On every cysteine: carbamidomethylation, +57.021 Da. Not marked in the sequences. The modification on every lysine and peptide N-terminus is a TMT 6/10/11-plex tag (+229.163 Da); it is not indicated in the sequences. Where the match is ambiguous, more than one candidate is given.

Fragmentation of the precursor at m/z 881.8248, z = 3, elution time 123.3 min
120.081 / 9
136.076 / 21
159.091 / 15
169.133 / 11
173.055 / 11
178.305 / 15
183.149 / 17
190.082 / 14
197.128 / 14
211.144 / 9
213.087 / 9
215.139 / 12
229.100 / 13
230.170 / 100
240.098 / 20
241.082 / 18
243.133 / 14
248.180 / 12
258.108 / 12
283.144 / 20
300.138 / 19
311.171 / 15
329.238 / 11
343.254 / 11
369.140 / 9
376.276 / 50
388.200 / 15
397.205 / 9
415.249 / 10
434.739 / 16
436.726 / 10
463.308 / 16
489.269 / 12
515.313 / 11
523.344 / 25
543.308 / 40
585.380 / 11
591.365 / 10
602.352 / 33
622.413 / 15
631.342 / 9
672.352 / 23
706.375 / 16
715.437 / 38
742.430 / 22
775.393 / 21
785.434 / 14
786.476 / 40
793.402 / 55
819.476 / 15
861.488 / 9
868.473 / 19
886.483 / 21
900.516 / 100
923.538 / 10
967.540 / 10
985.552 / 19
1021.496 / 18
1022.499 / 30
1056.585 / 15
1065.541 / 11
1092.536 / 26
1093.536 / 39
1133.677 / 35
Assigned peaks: 376.28 is y1 +K, 463.31 is y2 +S, 591.37 is y3 +Q, 819.48 is y5 +LD, 415.25 is b2 +NA, 543.31 is b3 +Q, 672.35 is b4 +E, 785.43 is b5 +L, 886.48 is b6 +T, 985.55 is b7 +V, 1056.59 is b8 +A, 868.47 is b6-H2O, 967.54 is b7-H2O, 515.31 is a3, 230.17 is tag ion
Assignment: NAQELTVAQGEILEVLDQSK, 99%
Molecular formula: C109[13C]8H197N27[15N]2O39
Calculated mass: 2642.4533 Da
Share of listed intensity explained: 28%
Bond coverage: 11 of 19
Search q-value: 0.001
Protein match: Epidermal growth factor receptor kinase substrate 8-like protein 3 (Eps8l3, Q91WL0)
Position in protein: 472-491
Protein's organism: Mus musculus
Precursor neutral mass: 2642.453 Da
Residues the ladder does not order: N1-A2, Q9-V15, L16-D17

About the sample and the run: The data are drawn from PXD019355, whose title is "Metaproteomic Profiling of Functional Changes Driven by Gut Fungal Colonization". Biological source: Mus musculus. Conditions of this sample: material: jejunal tissue. The proteins were cleaved with trypsin. Mass spectrometer: Orbitrap Fusion Lumos. Fragmentation method: HCD.